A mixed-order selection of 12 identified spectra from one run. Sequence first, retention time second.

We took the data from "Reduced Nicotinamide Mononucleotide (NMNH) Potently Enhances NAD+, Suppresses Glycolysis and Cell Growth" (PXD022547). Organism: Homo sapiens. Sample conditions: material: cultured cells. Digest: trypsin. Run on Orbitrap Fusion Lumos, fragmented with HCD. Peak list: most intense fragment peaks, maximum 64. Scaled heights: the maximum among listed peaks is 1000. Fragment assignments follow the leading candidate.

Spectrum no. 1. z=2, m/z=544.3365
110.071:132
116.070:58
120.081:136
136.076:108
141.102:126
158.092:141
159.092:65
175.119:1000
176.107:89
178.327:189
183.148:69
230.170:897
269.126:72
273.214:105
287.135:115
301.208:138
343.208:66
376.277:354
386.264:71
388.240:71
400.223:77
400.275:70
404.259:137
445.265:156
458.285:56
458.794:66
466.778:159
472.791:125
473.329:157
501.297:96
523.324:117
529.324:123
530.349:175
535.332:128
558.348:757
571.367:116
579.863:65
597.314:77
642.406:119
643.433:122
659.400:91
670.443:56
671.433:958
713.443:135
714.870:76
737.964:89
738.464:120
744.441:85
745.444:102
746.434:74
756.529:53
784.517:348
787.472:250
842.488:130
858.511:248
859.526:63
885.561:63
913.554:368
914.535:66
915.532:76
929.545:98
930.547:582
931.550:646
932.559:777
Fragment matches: 175.12 = y(1) +R, 787.47 = y(7), 301.21 = b(1) +[+229.1629]-A, 388.24 = b(2) +S, 445.27 = b(3) +G, 558.35 = b(4) +L, 671.43 = b(5) +L, 784.52 = b(6) +L, 913.55 = b(7) +E, 158.09 = y(1)-NH3, 287.14 = y(2)-NH3, 400.22 = y(3)-NH3, 273.21 = a(1), 530.35 = a(4), 643.43 = a(5), 885.56 = a(7), 535.33 = precursor-H2O++, 230.17 = whole tag
Ranked matches: {"[+229.1629]-ASGLLLER": "99%"}
Eluted at 43.0 min

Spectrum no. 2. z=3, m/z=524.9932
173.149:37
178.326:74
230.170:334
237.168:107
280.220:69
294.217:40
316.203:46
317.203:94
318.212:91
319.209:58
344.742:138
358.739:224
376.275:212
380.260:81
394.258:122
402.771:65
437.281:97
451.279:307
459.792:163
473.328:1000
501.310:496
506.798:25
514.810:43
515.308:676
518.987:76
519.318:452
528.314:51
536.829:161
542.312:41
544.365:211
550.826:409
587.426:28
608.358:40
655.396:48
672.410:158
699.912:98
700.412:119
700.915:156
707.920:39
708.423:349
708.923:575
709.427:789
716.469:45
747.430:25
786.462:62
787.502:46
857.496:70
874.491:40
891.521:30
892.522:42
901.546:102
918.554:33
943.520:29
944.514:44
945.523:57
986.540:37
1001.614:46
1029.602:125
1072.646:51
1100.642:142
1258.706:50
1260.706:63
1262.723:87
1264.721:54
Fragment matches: 376.28 = y(1) +K[+229.1629], 473.33 = y(2) +P, 237.17 = y(2)++, 544.37 = y(3) +A, 786.46 = y(5) +NQ, 857.50 = y(6) +A, 986.54 = y(7) +E, 587.43 = b(1) +[+229.1629]-K[+229.1629], 294.22 = b(1)++, 716.47 = b(2) +E, 358.74 = b(2)++, 787.50 = b(3) +A, 394.26 = b(3)++, 901.55 = b(4) +N, 451.28 = b(4)++, 1029.60 = b(5) +Q, 515.31 = b(5)++, 1100.64 = b(6) +A, 550.83 = b(6)++, 655.40 = y(4)-NH3, 506.80 = b(5)-NH3++, 542.31 = b(6)-NH3++, 1001.61 = a(5), 1072.65 = a(6), 518.99 = precursor-H2O+++, 519.32 = precursor-NH3+++, 230.17 = whole tag
Ranked matches: {"[+229.1629]-K[+229.1629]EANQAPK[+229.1629]": "99%"}
Eluted at 23.9 min

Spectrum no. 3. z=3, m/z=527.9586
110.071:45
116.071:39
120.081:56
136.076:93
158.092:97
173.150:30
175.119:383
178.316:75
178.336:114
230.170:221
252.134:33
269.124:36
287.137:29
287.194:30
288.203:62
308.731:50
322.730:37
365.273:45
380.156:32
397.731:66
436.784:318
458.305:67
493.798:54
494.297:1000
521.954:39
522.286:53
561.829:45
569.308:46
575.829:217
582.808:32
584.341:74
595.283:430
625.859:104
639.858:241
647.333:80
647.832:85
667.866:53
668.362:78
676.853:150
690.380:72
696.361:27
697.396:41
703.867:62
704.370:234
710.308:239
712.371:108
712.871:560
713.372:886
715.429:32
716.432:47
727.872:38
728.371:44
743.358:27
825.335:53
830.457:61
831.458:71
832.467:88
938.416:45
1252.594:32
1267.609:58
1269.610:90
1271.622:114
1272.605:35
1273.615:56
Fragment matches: 175.12 = y(1) +R, 595.28 = y(4) +YQE, 710.31 = y(5) +D, 825.34 = y(6) +D, 938.42 = y(7) +L, 287.19 = b(1) +[+229.1629]-G, 322.73 = b(2)++ +K[+229.1629], 436.78 = b(4)++ +LD, 494.30 = b(5)++ +D, 575.83 = b(6)++ +Y, 639.86 = b(7)++ +Q, 158.09 = y(1)-NH3, 287.14 = y(2)-NH3, 521.95 = precursor-H2O+++, 522.29 = precursor-NH3+++, 136.08 = imm(Y), 230.17 = whole tag
Ranked matches: {"[+229.1629]-GK[+229.1629]LDDYQER": "99%"}
Eluted at 29.8 min

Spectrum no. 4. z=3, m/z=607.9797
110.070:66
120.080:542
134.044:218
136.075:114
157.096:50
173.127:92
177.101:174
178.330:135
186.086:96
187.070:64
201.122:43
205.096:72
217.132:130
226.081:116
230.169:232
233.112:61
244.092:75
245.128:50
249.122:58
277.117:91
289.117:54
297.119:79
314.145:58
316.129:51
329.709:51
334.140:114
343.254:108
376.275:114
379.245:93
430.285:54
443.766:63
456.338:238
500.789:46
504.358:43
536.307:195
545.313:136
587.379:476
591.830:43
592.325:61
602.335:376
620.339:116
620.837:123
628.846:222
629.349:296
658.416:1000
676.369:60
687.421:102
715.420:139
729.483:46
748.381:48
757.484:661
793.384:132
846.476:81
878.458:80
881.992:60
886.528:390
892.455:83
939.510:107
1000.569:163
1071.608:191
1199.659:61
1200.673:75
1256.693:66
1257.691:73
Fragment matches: 134.04 = y(1) +D, 233.11 = y(2) +V, 343.25 = b(1) +[+229.1629]-L, 456.34 = b(2) +L, 587.38 = b(3) +M, 658.42 = b(4) +A, 757.48 = b(5) +V, 886.53 = b(6) +E, 1000.57 = b(7) +N, 1071.61 = b(8) +A, 1199.66 = b(9) +Q, 1256.69 = b(10) +G, 157.10 = int(GV), 177.10 = int(GF-CO), 186.09 = int(NA), 187.07 = int(EG), 205.10 = int(GF), 226.08 = int(EN-H2O), 244.09 = int(EN), 249.12 = int(FE-CO), 277.12 = int(FE), 314.15 = int(NAQ), 316.13 = int(GFE-H2O), 334.14 = int(GFE), 120.08 = imm(F), 230.17 = whole tag, 1200.67 = b(9) M+1, 1257.69 = b(10) M+1
Ranked matches: {"[+229.1629]-LLMAVENAQGFEGVD": "99%"}
Eluted at 99.2 min

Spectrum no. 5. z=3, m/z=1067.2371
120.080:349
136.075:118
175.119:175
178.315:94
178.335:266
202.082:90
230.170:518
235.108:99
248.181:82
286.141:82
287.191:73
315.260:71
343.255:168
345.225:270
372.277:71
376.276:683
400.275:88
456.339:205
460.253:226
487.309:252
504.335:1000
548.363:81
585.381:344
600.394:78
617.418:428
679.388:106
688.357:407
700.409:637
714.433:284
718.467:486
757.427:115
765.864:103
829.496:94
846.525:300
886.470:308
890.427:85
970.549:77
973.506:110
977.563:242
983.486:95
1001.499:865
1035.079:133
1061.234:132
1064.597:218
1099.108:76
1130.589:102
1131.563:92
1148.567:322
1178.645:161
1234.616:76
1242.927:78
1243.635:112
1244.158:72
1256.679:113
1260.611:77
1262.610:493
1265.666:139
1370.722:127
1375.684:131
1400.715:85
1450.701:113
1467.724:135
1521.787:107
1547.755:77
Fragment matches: 175.12 = y(1) +R, 345.23 = y(3) +AV, 460.25 = y(4) +D, 688.36 = y(6) +ID, 890.43 = y(8) +SD, 1131.56 = y(10) +QI, 1260.61 = y(11) +E, 973.51 = y(15)++, 1130.59 = y(17)++ +QW, 1243.64 = y(19)++ +PE, 1400.72 = y(22)++ +SLN, 287.19 = b(1) +[+229.1629]-G, 400.28 = b(2) +I, 487.31 = b(3) +S, 600.39 = b(4) +L, 714.43 = b(5) +N, 970.55 = b(13)++, 1035.08 = b(14)++ +E, 1099.11 = b(15)++ +Q, 1256.68 = b(18)++ +ISD, 1370.72 = b(20)++ +ID, 1234.62 = y(19)-H2O++, 372.28 = a(2), 1061.23 = precursor-H2O+++, 286.14 = int(DAV), 230.17 = whole tag
Ranked matches: {"[+229.1629]-GISLNPEQWSQLK[+229.1629]EQISDIDDAVR": "99%"}
Probable second peptide in the scan: [+229.1629]-LLEDGEDFNLGDALDSSNSMQTIQK[+229.1629], 3+, precursor 1066.87. Ions: 376.28 = y(1), 456.34 = b(2), 504.34 = y(2), 585.38 = b(3), 617.42 = y(3), 700.41 = b(4), 718.47 = y(4), 757.43 = b(5), 846.53 = y(5), 886.47 = b(6), 977.56 = y(6), 1001.50 = b(7), 1064.60 = y(7), 1148.57 = b(8), 1178.65 = y(8), 1262.61 = b(9), 1265.67 = y(9), 1375.68 = b(10), 1467.72 = y(11)
Eluted at 98.7 min

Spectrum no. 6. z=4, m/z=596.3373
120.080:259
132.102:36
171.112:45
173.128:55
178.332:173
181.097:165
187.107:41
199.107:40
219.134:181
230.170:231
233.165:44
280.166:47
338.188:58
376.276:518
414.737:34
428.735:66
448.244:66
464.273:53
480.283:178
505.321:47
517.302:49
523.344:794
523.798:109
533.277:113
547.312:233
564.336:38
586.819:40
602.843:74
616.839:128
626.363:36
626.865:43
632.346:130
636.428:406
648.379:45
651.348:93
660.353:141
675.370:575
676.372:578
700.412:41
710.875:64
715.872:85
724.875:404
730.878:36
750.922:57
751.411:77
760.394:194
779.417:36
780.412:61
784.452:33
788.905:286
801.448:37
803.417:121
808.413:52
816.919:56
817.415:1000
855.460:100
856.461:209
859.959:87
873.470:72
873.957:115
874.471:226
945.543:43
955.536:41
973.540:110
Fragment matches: 376.28 = y(1) +K[+229.1629], 523.34 = y(2) +F, 636.43 = y(3) +L, 480.28 = b(4)++, 523.80 = b(5)++ +S, 616.84 = b(6)++ +W, 660.35 = b(7)++ +S, 724.88 = b(8)++ +E, 760.39 = b(9)++ +A, 788.91 = b(10)++ +G, 817.42 = b(11)++ +G, 873.96 = b(12)++ +I, 651.35 = b(7)-H2O++, 715.87 = b(8)-H2O++, 808.41 = b(11)-H2O++, 171.11 = int(GI), 120.08 = imm(F), 230.17 = whole tag
Ranked matches: {"[+229.1629]-K[+229.1629]EQDSWSEAGGILFK[+229.1629]": "99%"}
Eluted at 68.5 min

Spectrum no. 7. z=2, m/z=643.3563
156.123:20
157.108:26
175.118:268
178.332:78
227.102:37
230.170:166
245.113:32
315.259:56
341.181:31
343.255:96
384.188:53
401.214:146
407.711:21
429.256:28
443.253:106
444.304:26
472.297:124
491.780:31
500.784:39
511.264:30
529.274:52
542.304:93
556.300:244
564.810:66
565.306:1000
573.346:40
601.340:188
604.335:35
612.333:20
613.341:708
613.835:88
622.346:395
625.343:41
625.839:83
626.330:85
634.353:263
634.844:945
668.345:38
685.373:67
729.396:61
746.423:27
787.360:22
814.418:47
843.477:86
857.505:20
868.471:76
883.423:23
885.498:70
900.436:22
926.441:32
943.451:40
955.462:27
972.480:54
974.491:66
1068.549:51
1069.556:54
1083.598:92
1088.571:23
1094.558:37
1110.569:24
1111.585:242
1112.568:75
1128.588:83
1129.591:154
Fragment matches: 175.12 = y(1) +R, 401.21 = y(3) +PE, 685.37 = y(5) +QR, 814.42 = y(6) +E, 407.71 = y(6)++, 943.45 = y(7) +E, 343.26 = b(1) +[+229.1629]-L, 472.30 = b(2) +E, 601.34 = b(3) +E, 729.40 = b(4) +Q, 885.50 = b(5) +R, 443.25 = b(5)++, 491.78 = b(6)++ +P, 1111.59 = b(7) +E, 556.30 = b(7)++, 157.11 = y(1)-H2O, 384.19 = y(3)-NH3, 668.35 = y(5)-NH3, 868.47 = b(5)-NH3, 1094.56 = b(7)-NH3, 315.26 = a(1), 444.30 = a(2), 573.35 = a(3), 857.51 = a(5), 1083.60 = a(7), 634.35 = precursor-H2O++, 634.84 = precursor-NH3++, 227.10 = int(PE), 511.26 = int(EQRP), 230.17 = whole tag
Ranked matches: {"[+229.1629]-LEEQRPER": "99%"}
Eluted at 20.7 min

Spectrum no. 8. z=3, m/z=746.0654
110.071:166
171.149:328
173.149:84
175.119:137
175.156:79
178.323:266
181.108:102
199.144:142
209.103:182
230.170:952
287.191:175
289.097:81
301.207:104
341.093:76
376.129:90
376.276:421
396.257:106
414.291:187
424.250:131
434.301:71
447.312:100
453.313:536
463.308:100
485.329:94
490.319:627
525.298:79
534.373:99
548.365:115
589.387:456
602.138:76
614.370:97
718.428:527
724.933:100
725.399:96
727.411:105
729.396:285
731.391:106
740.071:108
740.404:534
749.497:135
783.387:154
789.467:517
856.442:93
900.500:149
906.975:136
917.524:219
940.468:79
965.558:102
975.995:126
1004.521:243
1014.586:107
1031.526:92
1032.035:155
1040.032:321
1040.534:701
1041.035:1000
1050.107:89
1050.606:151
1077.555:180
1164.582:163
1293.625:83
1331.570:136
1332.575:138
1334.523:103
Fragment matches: 376.28 = y(1) +K[+229.1629], 447.31 = y(2) +A, 548.37 = y(3) +T, 453.31 = y(4)++ +K[+229.1629], 727.41 = y(9)++, 856.44 = y(11)++ +EE, 906.98 = y(12)++ +T, 287.19 = b(1) +[+229.1629]-G, 424.25 = b(2) +H, 525.30 = b(3) +T, 783.39 = b(5) +EE, 1331.57 = b(10), 396.26 = a(2), 740.07 = precursor-H2O+++, 740.40 = precursor-NH3+++, 110.07 = imm(H), 230.17 = whole tag, 1332.58 = b(10) M+1
Ranked matches: {"[+229.1629]-GHTEESMTNDK[+229.1629]TAK[+229.1629]": "99%"}
Eluted at 25.8 min

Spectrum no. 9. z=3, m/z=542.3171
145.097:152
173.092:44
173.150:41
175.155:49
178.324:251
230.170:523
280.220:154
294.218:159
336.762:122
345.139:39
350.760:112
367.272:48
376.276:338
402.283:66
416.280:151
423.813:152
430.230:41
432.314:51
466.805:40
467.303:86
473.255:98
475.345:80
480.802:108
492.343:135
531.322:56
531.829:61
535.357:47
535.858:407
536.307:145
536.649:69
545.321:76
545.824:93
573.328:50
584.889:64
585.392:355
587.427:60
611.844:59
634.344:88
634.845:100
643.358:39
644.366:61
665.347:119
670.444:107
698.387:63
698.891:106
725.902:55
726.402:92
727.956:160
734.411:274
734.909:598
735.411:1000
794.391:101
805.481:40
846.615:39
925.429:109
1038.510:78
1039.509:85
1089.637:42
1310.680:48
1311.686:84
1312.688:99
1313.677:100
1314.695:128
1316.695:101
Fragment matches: 376.28 = y(1) +K[+229.1629], 536.31 = y(2) +C[+57.0215], 665.35 = y(3) +E, 794.39 = y(4) +E, 925.43 = y(5) +M, 1038.51 = y(6) +L, 587.43 = b(1) +[+229.1629]-K[+229.1629], 294.22 = b(1)++, 350.76 = b(2)++ +L, 416.28 = b(3)++ +M, 480.80 = b(4)++ +E, 1089.64 = b(5) +E, 545.32 = b(5)++, 230.17 = whole tag, 545.82 = b(5)++ M+1, 1039.51 = y(6) M+1
Ranked matches: {"[+229.1629]-K[+229.1629]LMEEC[+57.0215]K[+229.1629]": "99%"}
Eluted at 33.7 min

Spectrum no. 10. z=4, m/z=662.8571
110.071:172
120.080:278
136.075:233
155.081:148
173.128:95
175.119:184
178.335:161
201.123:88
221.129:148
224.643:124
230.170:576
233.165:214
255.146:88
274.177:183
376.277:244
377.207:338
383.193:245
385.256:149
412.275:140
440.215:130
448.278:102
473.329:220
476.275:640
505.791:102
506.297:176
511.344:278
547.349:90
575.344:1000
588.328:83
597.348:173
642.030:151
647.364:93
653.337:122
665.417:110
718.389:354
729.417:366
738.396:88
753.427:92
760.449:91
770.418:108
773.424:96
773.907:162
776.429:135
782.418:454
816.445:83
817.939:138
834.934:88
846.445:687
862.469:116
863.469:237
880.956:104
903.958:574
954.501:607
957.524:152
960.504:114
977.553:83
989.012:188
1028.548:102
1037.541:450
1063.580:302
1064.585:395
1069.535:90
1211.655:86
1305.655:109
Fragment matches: 175.12 = y(1) +R, 385.26 = y(3) +LP, 770.42 = y(6) +QQE, 954.50 = y(8) +PS, 1069.54 = y(9) +D, 718.39 = y(12)++ +IPR, 782.42 = y(13)++ +Q, 817.94 = y(14)++ +A, 846.45 = y(15)++ +G, 903.96 = y(16)++ +D, 960.50 = y(17)++ +L, 989.01 = y(18)++ +G, 1037.54 = y(19)++ +P, 377.21 = b(1) +[+229.1629]-M[+15.9949], 476.28 = b(2) +V, 575.34 = b(3) +V, 729.42 = b(5) +PG, 957.52 = b(7) +LD, 255.15 = y(2)-NH3, 1305.66 = y(11)-NH3, 653.34 = y(11)-NH3++, 773.91 = y(13)-NH3++, 412.28 = b(2)-CH4SO, 511.34 = b(3)-CH4SO, 665.42 = b(5)-CH4SO, 448.28 = a(2), 547.35 = a(3), 155.08 = int(PG), 383.19 = int(PGLD), 440.22 = int(PGLDG), 230.17 = whole tag
Ranked matches: {"[+229.1629]-M[+15.9949]VVPGLDGAQIPRDPSQQELPR": "99%"}
Eluted at 61.2 min

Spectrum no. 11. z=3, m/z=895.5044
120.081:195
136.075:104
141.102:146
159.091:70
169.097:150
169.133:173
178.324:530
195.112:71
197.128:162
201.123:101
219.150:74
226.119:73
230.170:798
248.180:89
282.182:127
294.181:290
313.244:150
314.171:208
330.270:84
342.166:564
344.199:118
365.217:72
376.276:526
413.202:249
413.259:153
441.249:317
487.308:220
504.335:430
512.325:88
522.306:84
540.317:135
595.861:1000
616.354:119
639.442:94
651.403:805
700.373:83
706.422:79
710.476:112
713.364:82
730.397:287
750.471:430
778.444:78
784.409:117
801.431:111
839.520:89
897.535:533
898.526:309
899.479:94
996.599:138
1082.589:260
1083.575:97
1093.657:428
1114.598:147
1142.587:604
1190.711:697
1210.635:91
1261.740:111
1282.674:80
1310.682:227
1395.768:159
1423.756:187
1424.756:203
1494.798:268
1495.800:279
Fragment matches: 376.28 = y(1) +K[+229.1629], 504.34 = y(2) +Q, 651.40 = y(3) +F, 750.47 = y(4) +V, 897.54 = y(5) +F, 996.60 = y(6) +V, 1093.66 = y(7) +P, 1190.71 = y(8) +P, 595.86 = y(8)++, 1261.74 = y(9) +A, 342.17 = b(3) +[+42.0106]-ADL, 413.20 = b(4) +A, 1142.59 = b(8), 1310.68 = b(10) +PA, 1423.76 = b(11) +I, 1494.80 = b(12) +A, 487.31 = y(2)-NH3, 1082.59 = b(18)-NH3++, 314.17 = a(3), 1114.60 = a(8), 1282.67 = a(10), 1395.77 = a(11), 141.10 = int(PA-CO), 169.10 = int(PA), 169.13 = int(PV-CO), 195.11 = int(PP), 197.13 = int(PV), 282.18 = int(PAI), 294.18 = int(PPV), 344.20 = int(PVF), 365.22 = int(APPV), 441.25 = int(PPVF), 540.32 = int(PPVFV), 639.44 = int(K[+229.1629]PAI), 730.40 = int(NEEK[+229.1629]), 120.08 = imm(F), 230.17 = whole tag, 1424.76 = b(11) M+1, 1495.80 = b(12) M+1
Ranked matches: {"[+42.0106]-ADLANEEK[+229.1629]PAIAPPVFVFQK[+229.1629]": "99%"}
Eluted at 96.3 min

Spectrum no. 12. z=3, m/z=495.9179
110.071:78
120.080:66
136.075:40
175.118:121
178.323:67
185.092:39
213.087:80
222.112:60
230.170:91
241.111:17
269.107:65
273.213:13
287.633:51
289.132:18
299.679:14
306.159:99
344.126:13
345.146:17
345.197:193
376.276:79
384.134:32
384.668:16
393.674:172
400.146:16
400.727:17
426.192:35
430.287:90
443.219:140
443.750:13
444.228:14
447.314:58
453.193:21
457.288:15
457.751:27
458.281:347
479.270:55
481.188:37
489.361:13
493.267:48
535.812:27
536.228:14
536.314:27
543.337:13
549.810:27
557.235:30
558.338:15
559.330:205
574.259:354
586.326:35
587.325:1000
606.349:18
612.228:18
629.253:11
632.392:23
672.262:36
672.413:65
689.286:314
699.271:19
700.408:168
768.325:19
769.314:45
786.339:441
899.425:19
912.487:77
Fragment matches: 175.12 = y(1) +R, 306.16 = y(2) +M, 443.22 = y(3) +H, 222.11 = y(3)++, 574.26 = y(4) +M, 287.63 = y(4)++, 689.29 = y(5) +D, 345.15 = y(5)++, 786.34 = y(6) +P, 393.67 = y(6)++, 899.43 = y(7) +L, 345.20 = b(1) +[+229.1629]-D, 458.28 = b(2) +L, 587.33 = b(3) +E, 700.41 = b(4) +L, 912.49 = b(6) +PD, 289.13 = y(2)-NH3, 426.19 = y(3)-NH3, 557.24 = y(4)-NH3, 672.26 = y(5)-NH3, 768.33 = y(6)-H2O, 769.31 = y(6)-NH3, 384.67 = y(6)-H2O++, 430.29 = a(2), 559.33 = a(3), 672.41 = a(4), 185.09 = int(PD-CO), 213.09 = int(PD), 241.11 = int(MH-CO), 269.11 = int(MH), 344.13 = int(PDM), 384.13 = int(DMH), 400.15 = int(MHM), 481.19 = int(PDMH), 612.23 = int(PDMHM), 110.07 = imm(H), 230.17 = whole tag
Ranked matches: {"[+229.1629]-DLELPDMHMR": "99%"}
Eluted at 55.7 min